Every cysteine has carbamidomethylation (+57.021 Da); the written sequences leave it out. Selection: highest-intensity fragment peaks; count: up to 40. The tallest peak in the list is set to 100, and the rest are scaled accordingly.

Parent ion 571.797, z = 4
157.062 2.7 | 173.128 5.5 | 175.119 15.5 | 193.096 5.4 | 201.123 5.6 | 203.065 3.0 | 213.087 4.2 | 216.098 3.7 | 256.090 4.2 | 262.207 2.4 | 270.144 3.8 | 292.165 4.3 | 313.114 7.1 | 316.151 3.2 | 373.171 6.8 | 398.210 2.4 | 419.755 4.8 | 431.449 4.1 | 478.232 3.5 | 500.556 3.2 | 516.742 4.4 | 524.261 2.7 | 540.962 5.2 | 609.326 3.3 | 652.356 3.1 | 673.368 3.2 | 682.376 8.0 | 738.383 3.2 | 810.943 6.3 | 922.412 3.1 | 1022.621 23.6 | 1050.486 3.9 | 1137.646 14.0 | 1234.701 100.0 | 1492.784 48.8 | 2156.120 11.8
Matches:
1) GASDLGYKEEPDAILVTHGRR, 99%
PTMs: none
Elemental formula: C98H158N30O33
Theoretical neutral mass: 2283.1608 Da
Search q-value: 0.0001
Protein: Putative beta-lactamase domain protein (NVIE_022830, A0A060HIZ0)
Protein positions: 60-80
Taxon: Nitrososphaera viennensis
Fragment ions:
157.062 2.7 ? | 173.128 5.5 internal VT-CO | 175.119 15.5 y(1) | 193.096 5.4 ? | 201.123 5.6 internal VT | 203.065 3.0 internal SD | 213.087 4.2 internal PD | 216.098 3.7 b(3) | 256.090 4.2 ? | 262.207 2.4 ? | 270.144 3.8 ? | 292.165 4.3 internal YK | 313.114 7.1 b(4)-H2O | 316.151 3.2 internal SDL | 373.171 6.8 internal SDLG | 398.210 2.4 ? | 419.755 4.8 y(7) 2+ | 431.449 4.1 ? | 478.232 3.5 internal GYKE | 500.556 3.2 ? | 516.742 4.4 ? | 524.261 2.7 ? | 540.962 5.2 y(14) 3+ | 609.326 3.3 y(5)-NH3 | 652.356 3.1 ? | 673.368 3.2 y(12)-H2O 2+ | 682.376 8.0 y(12) 2+ | 738.383 3.2 y(13)-NH3 2+ | 810.943 6.3 y(14) 2+ | 922.412 3.1 ? | 1022.621 23.6 y(9) | 1050.486 3.9 ? | 1137.646 14.0 y(10) | 1234.701 100.0 y(11) | 1492.784 48.8 y(13) | 2156.120 11.8 y(19)

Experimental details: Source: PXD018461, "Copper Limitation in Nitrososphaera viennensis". The sample material stems from Nitrososphaera viennensis EN76. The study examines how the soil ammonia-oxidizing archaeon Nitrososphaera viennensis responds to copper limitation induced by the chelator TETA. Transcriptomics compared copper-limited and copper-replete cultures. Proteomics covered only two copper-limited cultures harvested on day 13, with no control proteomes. The sample: strain: EN76; material: cells; treatment: copper limitation (TETA chelator); time: 13 days; extract: TRIzol protein extract. Proteins were cut into peptides with trypsin. Measured on Q Exactive Plus. Fragments with a clear isotope pattern were recalculated as singly charged ions.